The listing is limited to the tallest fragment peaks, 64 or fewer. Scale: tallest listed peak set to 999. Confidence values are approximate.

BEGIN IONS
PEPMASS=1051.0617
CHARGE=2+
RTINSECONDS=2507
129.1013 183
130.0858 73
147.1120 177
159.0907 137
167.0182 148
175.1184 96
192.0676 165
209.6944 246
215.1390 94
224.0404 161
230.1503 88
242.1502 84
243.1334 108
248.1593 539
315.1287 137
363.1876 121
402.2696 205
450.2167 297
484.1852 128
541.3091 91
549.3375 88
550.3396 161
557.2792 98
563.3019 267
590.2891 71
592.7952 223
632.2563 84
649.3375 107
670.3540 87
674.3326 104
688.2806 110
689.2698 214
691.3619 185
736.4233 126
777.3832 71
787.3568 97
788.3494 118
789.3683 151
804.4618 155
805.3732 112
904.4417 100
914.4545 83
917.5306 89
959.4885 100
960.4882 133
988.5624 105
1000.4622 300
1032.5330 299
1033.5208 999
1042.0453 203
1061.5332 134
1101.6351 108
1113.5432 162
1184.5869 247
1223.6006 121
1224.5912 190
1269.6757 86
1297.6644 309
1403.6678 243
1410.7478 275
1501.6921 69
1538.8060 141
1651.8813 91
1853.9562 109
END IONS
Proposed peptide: LVGRDEQSDIALLQLSDTK - secure, 99%
Formula: C89H153N25O33; Monoisotopic mass: 2100.1063 Da; Bonds covered: 12 of 18; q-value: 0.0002; Residues the ladder does not order: L1-D5, Q7-D9
Ions assigned: 147.11 (y1 +K) | 248.16 (y2 +T) | 363.19 (y3 +D) | 450.22 (y4 +S) | 563.30 (y5 +L) | 691.36 (y6 +Q) | 917.53 (y8 +LL) | 988.56 (y9 +A) | 1101.64 (y10 +I) | 541.31 (b5) | 670.35 (b6 +E) | 1000.46 (b9 +QSD) | 1113.54 (b10 +I) | 557.28 (b10²⁺) | 1184.59 (b11 +A) | 592.80 (b11²⁺) | 1297.66 (b12 +L) | 649.34 (b12²⁺) | 1410.75 (b13 +L) | 1538.81 (b14 +Q) | 1651.88 (b15 +L) | 1853.96 (b17 +SD) | 129.10 (y1-H2O) | 130.09 (y1-NH3) | 230.15 (y2-H2O) | 674.33 (y6-NH3) | 1269.68 (a12) | 1042.05 (precursor-H2O²⁺) | 242.15 (internal LQ)

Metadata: Digestion: trypsin. The instrument was Q Exactive HF.